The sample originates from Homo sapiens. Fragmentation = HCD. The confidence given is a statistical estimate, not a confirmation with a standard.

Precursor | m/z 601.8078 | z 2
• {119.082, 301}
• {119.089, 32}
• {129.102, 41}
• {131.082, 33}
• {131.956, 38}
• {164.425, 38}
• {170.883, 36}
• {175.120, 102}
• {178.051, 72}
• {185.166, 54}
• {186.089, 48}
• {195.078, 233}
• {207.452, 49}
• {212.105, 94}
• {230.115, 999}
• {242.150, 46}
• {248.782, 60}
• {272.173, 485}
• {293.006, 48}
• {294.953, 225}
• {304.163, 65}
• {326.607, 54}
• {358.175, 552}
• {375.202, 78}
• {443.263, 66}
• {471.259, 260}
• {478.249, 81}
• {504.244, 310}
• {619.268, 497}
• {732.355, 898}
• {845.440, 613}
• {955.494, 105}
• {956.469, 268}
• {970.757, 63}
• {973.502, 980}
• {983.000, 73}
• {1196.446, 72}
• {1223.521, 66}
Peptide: TQQILDEAER - high
Formula: C49H83N15O20; Calculated monoisotopic mass: 1201.5939 Da; Mass error: +6.0 ppm; Share of listed intensity explained: 74%; Bonds covered: 8 of 9; Protein match: T-complex protein 1 subunit beta (CCT2, P78371); Residues: 379-388; Taxon: Homo sapiens
Ions assigned: 175.120 y1 | 212.105 b2-H2O | 230.115 b2 | 242.150 int(QI) | 304.163 y2 | 358.175 b3 | 375.202 y3 | 443.263 a4 | 471.259 b4 | 478.249 y8-H2O++ | 504.244 y4 | 619.268 y5 | 732.355 y6 | 845.440 y7 | 955.494 y8-H2O | 956.469 y8-NH3 | 973.502 y8